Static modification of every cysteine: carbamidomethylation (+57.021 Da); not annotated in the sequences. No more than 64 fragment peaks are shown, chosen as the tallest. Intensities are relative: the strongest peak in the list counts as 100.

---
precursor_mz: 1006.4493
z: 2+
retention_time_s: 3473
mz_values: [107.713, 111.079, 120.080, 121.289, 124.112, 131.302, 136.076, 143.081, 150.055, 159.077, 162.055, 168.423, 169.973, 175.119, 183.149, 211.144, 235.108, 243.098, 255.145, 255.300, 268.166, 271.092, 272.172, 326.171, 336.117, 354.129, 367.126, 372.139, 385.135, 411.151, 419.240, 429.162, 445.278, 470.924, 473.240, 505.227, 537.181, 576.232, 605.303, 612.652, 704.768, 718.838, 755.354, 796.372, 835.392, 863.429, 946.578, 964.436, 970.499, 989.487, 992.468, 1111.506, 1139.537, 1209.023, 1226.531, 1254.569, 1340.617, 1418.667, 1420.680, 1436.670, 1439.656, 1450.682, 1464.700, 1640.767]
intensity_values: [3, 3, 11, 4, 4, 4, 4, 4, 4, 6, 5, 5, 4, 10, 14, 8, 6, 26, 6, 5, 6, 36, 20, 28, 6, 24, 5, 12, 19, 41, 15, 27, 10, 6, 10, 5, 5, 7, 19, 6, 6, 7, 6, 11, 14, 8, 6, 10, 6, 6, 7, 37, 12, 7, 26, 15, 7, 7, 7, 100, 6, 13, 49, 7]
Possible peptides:
- [+26.0157]-DETGFPLDFETEGEFPR [85%]
Modified residues: an acetaldehyde adduct on the N-terminus; Explained intensity: 65%; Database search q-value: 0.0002; Measured neutral mass: 2010.884 Da; Residues whose order the peaks leave open: D1-E2, P6-L7, T11-E12, G13-E14
Explained peaks: 120.08 -> imm(F), 159.08 -> TG internal, 175.12 -> y1, 183.15 -> PL-CO internal, 211.14 -> PL internal, 243.10 -> a2, 255.15 -> y2-NH3, 271.09 -> b2, 272.17 -> y2, 326.17 -> PLD internal, 354.13 -> b3-H2O, 372.14 -> b3, 411.15 -> b4-H2O, 419.24 -> y3, 429.16 -> b4, 473.24 -> FPLD internal, 505.23 -> LDFE internal, 576.23 -> b5, 605.30 -> y5, 718.84 -> y12++, 835.39 -> y7, 964.44 -> y8, 1111.51 -> y9, 1226.53 -> y10, 1418.67 -> y12-H2O, 1436.67 -> y12, 1640.77 -> y14

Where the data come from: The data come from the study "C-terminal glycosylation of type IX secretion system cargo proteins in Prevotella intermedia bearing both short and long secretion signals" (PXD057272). Sample species: Prevotella intermedia ATCC 25611 = DSM 20706. The sample: strain: ATCC 25611; medium: brain-heart infusion and tryptic soy broth with hemin, vitamin K and cysteine; time: 24 h growth. Peptides were generated by digestion with trypsin. Instrument: Orbitrap Fusion Lumos.